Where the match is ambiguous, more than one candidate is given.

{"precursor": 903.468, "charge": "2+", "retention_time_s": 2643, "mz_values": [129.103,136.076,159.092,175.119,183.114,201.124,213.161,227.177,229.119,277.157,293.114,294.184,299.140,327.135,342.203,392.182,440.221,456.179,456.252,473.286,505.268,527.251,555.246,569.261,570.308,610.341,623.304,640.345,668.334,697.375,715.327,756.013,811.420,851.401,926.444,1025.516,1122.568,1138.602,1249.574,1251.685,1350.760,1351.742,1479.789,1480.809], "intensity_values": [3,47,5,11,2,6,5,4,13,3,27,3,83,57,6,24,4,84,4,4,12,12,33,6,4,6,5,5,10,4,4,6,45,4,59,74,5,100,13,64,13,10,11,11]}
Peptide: YYEVILVDNSHNAIR
Match confidence: confident, 99%
Modifications: none | Theoretical neutral mass: 1804.9108 Da | Share of listed intensity explained: 90% | Cleavages seen: 11 of 14 | Protein's organism: Dictyostelium discoideum | Observed mass: 1804.921 Da
Matched peaks: immonium Y 136.076; y1 175.119; EV-CO internal 201.124; VI internal 213.161; IL internal 227.177; EV internal 229.119; YE internal 293.114; a2 299.140; b2 327.135; EVI internal 342.203; YEV internal 392.182; b3 456.179; y4-NH3 456.252; y4 473.286; YEVI internal 505.268; a4 527.251; b4 555.246; y5 610.341; b5 668.334; y6 697.375; y7 811.420; y8 926.444; y9 1025.516; y10 1138.602; y11 1251.685; y12 1350.760; y13 1479.789

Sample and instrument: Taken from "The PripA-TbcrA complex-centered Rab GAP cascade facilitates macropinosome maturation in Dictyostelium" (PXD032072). The sample material stems from Dictyostelium discoideum. Digestion of the proteins employed trypsin. MS instrument: Q Exactive | fragmentation: HCD.